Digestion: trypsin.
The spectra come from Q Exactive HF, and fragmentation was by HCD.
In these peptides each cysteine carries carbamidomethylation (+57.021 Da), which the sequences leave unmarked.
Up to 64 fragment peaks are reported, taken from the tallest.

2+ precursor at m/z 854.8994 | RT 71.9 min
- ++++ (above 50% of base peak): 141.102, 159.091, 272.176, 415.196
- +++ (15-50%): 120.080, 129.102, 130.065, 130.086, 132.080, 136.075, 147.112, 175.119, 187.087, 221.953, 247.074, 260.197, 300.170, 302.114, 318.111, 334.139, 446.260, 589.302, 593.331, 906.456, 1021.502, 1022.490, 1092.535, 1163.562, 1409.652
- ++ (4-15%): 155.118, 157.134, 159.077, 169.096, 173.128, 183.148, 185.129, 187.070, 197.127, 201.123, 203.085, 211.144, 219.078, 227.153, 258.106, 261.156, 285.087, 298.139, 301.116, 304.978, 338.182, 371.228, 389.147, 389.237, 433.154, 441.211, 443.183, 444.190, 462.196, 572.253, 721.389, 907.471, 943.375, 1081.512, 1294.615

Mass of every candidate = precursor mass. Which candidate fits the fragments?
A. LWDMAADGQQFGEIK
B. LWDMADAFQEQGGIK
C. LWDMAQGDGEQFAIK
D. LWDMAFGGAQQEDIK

A

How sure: 0.99
Explained peaks: y1 = 147.112 | y2 = 260.197 | y3 = 389.237 | y4 = 446.260 | y5 = 593.331 | y6 = 721.389 | y8 = 906.456 | y9 = 1021.502 | y10 = 1092.535 | y11 = 1163.562 | y12 = 1294.615 | y13 = 1409.652 | b2 = 300.170 | b3 = 415.196 | y1-18 = 129.102 | y1-17 = 130.086 | y3-18 = 371.228 | a2 = 272.176 | internal-AD-28 = 159.077 | internal-AD = 187.070 | internal-MA = 203.085 | internal-DM-28 = 219.078 | internal-DM = 247.074 | internal-AAD = 258.106 | internal-DGQ = 301.116 | internal-WD = 302.114 | internal-DMA = 318.111 | internal-FGE = 334.139 | internal-DMAA = 389.147 | internal-WDM = 433.154 | internal-QFGE = 462.196 | imm(F) = 120.080 | imm(W) = 159.091